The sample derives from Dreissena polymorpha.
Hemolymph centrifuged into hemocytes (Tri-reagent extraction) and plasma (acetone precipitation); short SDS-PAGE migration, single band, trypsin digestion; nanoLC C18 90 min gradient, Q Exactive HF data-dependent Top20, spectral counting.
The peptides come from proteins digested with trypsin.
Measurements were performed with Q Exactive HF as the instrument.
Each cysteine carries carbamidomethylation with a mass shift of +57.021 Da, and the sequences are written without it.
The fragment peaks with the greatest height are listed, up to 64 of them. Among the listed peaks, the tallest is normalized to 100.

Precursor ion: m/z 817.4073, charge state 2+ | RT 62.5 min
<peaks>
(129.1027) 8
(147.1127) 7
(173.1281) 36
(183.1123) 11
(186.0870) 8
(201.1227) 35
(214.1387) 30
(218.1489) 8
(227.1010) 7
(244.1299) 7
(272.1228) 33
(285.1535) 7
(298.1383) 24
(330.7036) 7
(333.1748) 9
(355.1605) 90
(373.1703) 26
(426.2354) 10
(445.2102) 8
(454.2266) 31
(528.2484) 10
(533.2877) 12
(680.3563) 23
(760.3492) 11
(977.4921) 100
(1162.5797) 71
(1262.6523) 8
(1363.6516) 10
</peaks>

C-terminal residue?
K = lysine.

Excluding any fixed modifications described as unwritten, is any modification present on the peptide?
No modification to report.

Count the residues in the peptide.
It contains 16 residues.

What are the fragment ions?
147.1127 → y(1)
218.1489 → y(2)
333.1748 → y(3)
533.2877 → y(5)
680.3563 → y(6)
977.4921 → y(9)
1162.5797 → y(11)
272.1228 → b(3)
373.1703 → b(4)
129.1027 → y(1)-H2O
201.1227 → y(2)-NH3
355.1605 → b(4)-H2O
454.2266 → b(5)-H2O
244.1299 → a(3)
186.0870 → int. GQ
285.1535 → int. VGQ
298.1383 → int. PAE

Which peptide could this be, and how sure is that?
{"DGVTVGQPAEFTVDAK": "almost certain, 99%"}